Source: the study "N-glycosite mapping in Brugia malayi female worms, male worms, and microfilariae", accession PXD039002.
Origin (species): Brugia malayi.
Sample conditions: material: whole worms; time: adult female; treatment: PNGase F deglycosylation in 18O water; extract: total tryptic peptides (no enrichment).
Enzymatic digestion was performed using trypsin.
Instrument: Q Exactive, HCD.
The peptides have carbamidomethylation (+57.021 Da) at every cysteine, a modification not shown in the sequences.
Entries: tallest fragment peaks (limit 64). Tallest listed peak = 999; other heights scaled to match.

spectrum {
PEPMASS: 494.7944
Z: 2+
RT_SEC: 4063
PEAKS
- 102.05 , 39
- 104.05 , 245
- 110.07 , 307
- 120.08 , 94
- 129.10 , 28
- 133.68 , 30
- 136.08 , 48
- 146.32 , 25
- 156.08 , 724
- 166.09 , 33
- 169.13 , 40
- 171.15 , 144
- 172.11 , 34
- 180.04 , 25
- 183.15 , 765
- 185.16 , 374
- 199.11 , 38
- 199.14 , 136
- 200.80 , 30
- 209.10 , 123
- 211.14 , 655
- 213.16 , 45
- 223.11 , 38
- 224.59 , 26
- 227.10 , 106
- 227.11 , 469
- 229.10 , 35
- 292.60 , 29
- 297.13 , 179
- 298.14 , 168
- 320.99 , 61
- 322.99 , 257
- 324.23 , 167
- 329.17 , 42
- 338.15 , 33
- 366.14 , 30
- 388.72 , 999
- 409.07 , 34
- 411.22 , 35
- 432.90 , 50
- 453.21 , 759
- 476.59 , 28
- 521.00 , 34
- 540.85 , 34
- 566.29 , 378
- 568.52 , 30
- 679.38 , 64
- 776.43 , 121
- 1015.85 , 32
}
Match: LVPIIPEAH (secure)
Modifications: none
Elemental formula: C47H77N11O12
Precursor mass error: -1.1 ppm
Intensity explained: 77%
Cleavages seen: 6 of 8
From protein: BMA-LAM-3 (bma-lam-3, A0A0I9N666)
Location: 2820-2828
Precursor neutral mass: 987.574 Da
Matched peaks: 102.05 (imm. E); 110.07 (imm. H); 156.08 (y1); 183.15 (internal PI-CO); 185.16 (a2); 199.11 (internal PE-CO); 209.10 (y2-H2O); 211.14 (internal PI); 213.16 (b2); 227.10 (internal PE); 227.11 (y2); 298.14 (internal PEA); 324.23 (internal PII); 338.15 (y3-H2O); 388.72 (y7 2+); 411.22 (internal IPEA); 453.21 (y4); 566.29 (y5); 679.38 (y6); 776.43 (y7)